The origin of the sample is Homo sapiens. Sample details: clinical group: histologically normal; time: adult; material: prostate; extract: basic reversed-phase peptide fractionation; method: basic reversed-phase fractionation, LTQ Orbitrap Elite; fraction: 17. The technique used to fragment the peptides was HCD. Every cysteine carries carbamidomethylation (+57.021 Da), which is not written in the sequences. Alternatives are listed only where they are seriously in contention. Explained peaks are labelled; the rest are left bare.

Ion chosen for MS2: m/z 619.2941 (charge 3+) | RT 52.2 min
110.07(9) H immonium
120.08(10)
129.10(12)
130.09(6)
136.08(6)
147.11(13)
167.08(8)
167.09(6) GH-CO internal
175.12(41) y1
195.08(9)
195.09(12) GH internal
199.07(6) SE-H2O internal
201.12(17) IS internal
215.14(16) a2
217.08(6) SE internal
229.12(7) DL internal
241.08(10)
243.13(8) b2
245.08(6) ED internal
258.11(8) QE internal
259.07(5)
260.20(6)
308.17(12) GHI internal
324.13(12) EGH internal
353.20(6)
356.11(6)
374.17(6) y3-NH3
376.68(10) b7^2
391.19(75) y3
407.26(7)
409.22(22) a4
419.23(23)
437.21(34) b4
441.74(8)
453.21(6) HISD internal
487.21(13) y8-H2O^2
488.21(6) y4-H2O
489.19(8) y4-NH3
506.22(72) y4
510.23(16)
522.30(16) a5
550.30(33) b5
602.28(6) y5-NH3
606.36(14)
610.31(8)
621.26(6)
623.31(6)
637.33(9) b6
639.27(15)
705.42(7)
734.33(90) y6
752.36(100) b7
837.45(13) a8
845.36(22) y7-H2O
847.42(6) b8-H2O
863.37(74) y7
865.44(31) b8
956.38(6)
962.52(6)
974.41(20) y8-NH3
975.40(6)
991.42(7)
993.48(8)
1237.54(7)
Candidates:
* LEGHISDLQEDLDSER (prob. 0.99)
Calculated mass: 1854.8595 Da; Matched intensity: 77%; Species: Homo sapiens; Measured neutral mass: 1854.860 Da; Order not shown by the fragments: L1-E2, G3-H4, D11-L12, S14-E15